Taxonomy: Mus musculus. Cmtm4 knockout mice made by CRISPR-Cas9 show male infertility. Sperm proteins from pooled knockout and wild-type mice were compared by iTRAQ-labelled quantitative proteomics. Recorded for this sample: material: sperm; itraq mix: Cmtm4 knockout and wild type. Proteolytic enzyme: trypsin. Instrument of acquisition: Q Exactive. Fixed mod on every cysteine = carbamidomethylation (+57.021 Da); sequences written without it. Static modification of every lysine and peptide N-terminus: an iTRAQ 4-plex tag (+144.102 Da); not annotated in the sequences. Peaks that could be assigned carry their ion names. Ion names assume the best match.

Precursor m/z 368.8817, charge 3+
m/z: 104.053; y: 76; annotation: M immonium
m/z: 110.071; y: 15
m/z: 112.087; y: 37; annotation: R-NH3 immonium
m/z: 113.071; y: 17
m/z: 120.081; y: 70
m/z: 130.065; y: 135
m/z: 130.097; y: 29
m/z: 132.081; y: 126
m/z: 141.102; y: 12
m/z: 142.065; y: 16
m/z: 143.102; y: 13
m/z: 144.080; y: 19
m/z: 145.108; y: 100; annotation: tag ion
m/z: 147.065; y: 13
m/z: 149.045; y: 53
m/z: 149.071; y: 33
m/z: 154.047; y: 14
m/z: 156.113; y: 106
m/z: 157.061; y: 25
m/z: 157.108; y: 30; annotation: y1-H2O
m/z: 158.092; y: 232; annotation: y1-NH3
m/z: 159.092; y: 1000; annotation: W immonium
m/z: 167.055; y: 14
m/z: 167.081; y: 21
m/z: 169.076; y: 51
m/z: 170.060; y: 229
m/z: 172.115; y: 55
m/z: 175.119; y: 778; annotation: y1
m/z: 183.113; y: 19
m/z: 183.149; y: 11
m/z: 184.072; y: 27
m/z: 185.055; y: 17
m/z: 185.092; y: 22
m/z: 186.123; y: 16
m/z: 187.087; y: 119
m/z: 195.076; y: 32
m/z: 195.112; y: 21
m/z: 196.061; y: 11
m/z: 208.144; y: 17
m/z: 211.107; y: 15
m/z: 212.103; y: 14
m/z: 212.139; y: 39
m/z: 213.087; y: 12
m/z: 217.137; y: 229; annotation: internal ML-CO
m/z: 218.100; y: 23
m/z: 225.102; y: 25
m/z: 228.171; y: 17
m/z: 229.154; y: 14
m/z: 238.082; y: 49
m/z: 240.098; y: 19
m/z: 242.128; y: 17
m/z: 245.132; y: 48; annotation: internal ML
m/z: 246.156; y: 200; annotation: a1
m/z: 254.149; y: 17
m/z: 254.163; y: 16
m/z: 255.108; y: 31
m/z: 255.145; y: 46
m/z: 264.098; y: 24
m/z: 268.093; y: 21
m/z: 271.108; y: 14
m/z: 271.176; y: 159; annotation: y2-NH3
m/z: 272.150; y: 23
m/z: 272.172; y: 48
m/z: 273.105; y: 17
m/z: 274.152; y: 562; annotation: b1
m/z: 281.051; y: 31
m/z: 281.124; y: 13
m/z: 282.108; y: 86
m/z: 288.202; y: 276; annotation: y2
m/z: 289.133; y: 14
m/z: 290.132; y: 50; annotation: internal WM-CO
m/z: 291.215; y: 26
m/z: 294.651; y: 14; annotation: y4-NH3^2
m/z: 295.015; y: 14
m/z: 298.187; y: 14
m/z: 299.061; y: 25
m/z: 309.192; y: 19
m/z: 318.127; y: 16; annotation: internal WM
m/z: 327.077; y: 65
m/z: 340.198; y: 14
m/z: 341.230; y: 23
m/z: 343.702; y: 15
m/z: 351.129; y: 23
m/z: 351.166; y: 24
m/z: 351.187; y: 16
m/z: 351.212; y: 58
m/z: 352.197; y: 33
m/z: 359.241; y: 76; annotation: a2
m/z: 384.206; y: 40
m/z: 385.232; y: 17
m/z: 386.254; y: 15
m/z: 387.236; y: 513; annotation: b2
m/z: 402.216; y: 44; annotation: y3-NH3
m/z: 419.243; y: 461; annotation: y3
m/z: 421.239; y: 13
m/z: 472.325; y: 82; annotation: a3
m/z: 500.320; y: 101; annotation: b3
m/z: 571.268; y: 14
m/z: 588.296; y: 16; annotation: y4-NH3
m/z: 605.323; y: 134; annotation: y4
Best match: ELLWMLR 0.99
Explained intensity: 68%; Bond coverage: 6 of 6; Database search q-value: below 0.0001; Observed mass: 1103.623 Da